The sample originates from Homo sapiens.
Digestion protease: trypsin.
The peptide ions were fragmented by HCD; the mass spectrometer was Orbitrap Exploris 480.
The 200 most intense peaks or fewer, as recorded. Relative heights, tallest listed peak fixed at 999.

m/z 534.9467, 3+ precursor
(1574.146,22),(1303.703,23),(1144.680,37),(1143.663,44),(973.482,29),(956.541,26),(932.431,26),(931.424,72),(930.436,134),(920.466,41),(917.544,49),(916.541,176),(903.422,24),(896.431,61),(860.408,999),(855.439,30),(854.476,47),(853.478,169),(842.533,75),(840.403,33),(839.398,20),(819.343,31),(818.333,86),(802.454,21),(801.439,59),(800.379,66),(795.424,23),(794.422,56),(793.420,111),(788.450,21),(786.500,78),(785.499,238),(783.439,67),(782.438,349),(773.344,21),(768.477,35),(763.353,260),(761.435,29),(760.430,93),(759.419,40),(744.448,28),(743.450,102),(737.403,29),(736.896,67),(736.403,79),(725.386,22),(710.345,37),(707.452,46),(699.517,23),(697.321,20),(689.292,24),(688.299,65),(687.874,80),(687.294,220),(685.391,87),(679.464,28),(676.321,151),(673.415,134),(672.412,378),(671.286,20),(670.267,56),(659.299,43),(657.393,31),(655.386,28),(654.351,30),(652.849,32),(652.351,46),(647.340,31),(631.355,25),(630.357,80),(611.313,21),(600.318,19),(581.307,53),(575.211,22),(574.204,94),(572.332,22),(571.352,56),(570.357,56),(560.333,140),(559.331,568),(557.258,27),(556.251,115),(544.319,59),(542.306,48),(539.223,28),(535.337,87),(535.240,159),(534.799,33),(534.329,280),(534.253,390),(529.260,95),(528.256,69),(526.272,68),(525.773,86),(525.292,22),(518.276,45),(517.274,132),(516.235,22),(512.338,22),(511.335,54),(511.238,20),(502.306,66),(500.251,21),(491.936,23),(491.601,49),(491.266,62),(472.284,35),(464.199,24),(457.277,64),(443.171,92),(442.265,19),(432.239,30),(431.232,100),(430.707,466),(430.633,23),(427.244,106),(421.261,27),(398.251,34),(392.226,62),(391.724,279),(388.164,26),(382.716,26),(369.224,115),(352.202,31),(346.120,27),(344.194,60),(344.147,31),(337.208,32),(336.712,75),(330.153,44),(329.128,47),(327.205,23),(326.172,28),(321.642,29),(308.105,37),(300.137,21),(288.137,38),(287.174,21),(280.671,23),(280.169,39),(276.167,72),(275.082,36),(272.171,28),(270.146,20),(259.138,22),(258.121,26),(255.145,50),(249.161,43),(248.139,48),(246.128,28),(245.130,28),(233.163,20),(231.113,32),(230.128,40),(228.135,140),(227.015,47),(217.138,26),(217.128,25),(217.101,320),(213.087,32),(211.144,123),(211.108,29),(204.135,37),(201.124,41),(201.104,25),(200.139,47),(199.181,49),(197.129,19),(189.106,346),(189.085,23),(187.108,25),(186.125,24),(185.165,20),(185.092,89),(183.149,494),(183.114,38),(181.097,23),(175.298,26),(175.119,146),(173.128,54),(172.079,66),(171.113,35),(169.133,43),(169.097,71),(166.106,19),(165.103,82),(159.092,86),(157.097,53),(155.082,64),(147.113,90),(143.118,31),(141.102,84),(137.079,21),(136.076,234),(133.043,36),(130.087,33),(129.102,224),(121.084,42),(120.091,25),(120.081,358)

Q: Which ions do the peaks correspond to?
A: y1-H2O (129.102); y1-NH3 (130.087); imm(C(cam)) (133.043); y1 (147.113); a2 (201.104); y5^2 (280.169); y5^2 iso1 (280.671); b3 (300.137); internal-PAC(cam) (329.128); y6^2 (336.712); internal-AC(cam)N (346.120); internal-C(cam)NI (388.164); internal-PAC(cam)N (443.171); y13^3 (491.266); y13^3 iso1 (491.601); y13^3 iso2 (491.936); y4 (502.306); y5-NH3 (542.306); internal-PAC(cam)NI (556.251); internal-PAC(cam)NI iso1 (557.258); y5 (559.331); y5 iso1 (560.333); y10^2 (572.332); b5 (574.204); b5 iso1 (575.211); y11^2 (652.351); y11^2 iso1 (652.849); y6-NH3 (655.386); a6 (659.299); b6-NH3 (670.267); y6 (672.412); y6 iso1 (673.415); b6 (687.294); y12^2 (687.874); b6 iso1 (688.299); y13^2 (736.403); y7-NH3 (768.477); y7 (785.499); y7 iso1 (786.500); b7 (818.333); b7 iso1 (819.343); a8 (903.422); y8 (916.541); y8 iso1 (917.544); b8 (931.424); b8 iso1 (932.431); y10 (1143.663); y11 (1303.703)

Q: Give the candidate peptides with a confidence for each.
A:
- MPAC(cam)NIMLLGAQRK, 99%